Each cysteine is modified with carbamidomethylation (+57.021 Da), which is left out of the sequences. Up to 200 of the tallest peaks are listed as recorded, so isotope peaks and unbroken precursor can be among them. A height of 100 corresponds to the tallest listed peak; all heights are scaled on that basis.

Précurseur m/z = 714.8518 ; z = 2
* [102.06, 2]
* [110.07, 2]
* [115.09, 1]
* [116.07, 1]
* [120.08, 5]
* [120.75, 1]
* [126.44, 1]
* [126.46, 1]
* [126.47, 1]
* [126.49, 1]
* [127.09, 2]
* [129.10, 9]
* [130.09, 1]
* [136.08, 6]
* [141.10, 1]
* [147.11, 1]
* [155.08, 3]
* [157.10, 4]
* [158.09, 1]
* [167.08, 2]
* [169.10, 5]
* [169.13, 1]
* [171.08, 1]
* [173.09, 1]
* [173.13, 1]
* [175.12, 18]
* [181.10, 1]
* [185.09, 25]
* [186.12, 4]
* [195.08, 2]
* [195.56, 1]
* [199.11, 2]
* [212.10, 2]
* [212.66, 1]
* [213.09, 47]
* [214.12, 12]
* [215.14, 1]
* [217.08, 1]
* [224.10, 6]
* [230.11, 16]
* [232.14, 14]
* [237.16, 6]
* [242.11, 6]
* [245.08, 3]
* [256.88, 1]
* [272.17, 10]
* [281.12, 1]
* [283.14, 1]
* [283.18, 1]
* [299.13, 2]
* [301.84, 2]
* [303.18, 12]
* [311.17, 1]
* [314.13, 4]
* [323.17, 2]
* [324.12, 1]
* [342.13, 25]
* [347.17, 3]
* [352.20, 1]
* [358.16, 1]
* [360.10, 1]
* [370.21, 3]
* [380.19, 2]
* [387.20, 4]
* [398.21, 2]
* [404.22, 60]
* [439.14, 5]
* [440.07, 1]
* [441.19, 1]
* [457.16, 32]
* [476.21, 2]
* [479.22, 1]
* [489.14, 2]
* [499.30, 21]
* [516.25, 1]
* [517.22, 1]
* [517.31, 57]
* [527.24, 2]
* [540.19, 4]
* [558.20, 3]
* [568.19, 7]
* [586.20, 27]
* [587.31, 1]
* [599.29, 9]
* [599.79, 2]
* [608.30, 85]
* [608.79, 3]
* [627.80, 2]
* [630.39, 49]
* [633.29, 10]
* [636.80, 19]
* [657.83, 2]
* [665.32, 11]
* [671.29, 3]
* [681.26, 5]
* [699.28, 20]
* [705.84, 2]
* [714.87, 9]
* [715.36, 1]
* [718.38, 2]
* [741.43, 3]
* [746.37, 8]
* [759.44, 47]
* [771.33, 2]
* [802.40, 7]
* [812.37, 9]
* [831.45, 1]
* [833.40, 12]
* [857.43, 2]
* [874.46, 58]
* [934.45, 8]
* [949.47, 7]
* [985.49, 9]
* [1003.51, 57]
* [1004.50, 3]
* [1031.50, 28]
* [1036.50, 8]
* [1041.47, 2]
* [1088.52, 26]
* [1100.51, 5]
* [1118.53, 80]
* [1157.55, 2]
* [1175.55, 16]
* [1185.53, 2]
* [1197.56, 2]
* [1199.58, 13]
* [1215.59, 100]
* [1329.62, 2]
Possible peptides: {"GGVPDEDEIITQR": "very high, 99%"}
Mods: none
Elemental formula: C59H97N17O24
Monoisotopic mass: 1427.6892 Da
Precursor mass error: -0.1 ppm
Intensity explained: 71%
Backbone bonds with an ion: 11 of 12
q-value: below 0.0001
Source protein: Calpain catalytic domain-containing protein (SMACR_04079, A0A8S8ZMG9)
Residues: 621-633
Protein's organism: Sordaria macrospora
Labelled peaks: 102.06 E immonium, 129.10 int. GV-CO, 157.10 int. GV, 158.09 y1-NH3, 175.12 y1, 185.09 int. PD-CO, 186.12 a3, 212.10 int. TQ-H2O, 213.09 int. PD, 214.12 b3, 215.14 int. IT, 217.08 int. DE-CO, 230.11 int. TQ, 245.08 int. DE, 283.18 a4, 303.18 y2, 311.17 b4, 324.12 int. PDE-H2O, 342.13 int. PDE, 358.16 int. DEI, 387.20 y3-NH3, 404.22 y3, 457.16 int. PDED, 499.30 y4-H2O, 517.31 y4, 586.20 int. PDEDE, 599.29 y10-H2O 2+, 599.79 y10-H2O 2+ M+1, 608.30 y10 2+, 608.79 y10 2+ M+1, 630.39 y5, 657.83 y11 2+, 699.28 int. PDEDEI, 705.84 precursor-H2O 2+, 741.43 y6-H2O, 759.44 y6, 857.43 y7-NH3, 874.46 y7, 985.49 y8-H2O, 1003.51 y8, 1118.53 y9, 1215.59 y10

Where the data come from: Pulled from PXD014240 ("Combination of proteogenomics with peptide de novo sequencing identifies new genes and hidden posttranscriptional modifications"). Biological source: Sordaria macrospora. Experimental condition: strain: R19027 (wild type); genotype: wild type; genome: PRJNA391581; material: mycelium; time: 7 days; medium: BMM liquid medium; method: trypsin digestion, pH 8. Digestion was done with trypsin.